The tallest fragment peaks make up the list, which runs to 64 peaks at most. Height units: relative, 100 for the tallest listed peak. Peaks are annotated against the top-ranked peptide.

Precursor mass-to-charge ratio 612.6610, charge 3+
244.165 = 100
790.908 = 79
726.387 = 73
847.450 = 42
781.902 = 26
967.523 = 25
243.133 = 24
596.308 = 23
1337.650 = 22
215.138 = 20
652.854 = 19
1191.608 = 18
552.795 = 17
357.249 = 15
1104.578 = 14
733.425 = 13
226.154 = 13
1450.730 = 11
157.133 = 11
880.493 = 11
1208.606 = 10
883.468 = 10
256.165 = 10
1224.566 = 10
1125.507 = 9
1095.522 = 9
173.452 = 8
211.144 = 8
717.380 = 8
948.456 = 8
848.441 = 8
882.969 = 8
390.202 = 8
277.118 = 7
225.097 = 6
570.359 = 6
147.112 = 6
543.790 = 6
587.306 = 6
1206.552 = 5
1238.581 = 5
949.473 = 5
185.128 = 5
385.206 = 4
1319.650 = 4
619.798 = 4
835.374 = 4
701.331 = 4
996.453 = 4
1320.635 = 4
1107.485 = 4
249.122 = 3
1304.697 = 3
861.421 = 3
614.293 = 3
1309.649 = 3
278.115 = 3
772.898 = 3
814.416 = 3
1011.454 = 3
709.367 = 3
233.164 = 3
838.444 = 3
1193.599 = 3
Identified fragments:
147.112  y1 +K
244.165  y2 +P
357.249  y3 +L
570.359  y5 +NV
733.425  y6 +Y
880.493  y7 +F
967.523  y8 +S
1104.578  y9 +H
552.795  y9^2+
1191.608  y10 +S
596.308  y10^2+
1304.697  y11 +L
652.854  y11^2+
726.387  y12^2+ +F
790.908  y13^2+ +E
847.450  y14^2+ +I
882.969  y15^2+ +A
256.165  b3 +AAI
385.206  b4 +E
226.154  y2-H2O
543.790  y9-H2O^2+
587.306  y10-H2O^2+
717.380  y12-H2O^2+
781.902  y13-H2O^2+
838.444  y14-H2O^2+
157.133  int AI-CO
185.128  int AI
211.144  int LP
215.138  int IE-CO
225.097  int SH
243.133  int IE
249.122  int EF-CO
277.118  int EF
278.115  int YN
390.202  int IEF
883.468  y15^2+ 13C
Best candidate: AAIEFLSHSFYNVLPK, 99%
Modified residues: none
Chemical formula: C88H130N20O23
Precursor mass error: -0.3 ppm
Intensity explained: 80%
Backbone bonds with an ion: 14 of 15
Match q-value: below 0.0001
Observed mass: 1834.961 Da
Residues whose order the peaks leave open: N12-V13

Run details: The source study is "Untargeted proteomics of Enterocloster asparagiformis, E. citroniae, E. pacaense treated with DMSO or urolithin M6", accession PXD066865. Experimental condition: material: cell lysate; treatment: vehicle (DMSO); time: 4 h. Peptides were produced with trypsin as the protease. The experiment used Orbitrap Fusion as its mass spectrometer.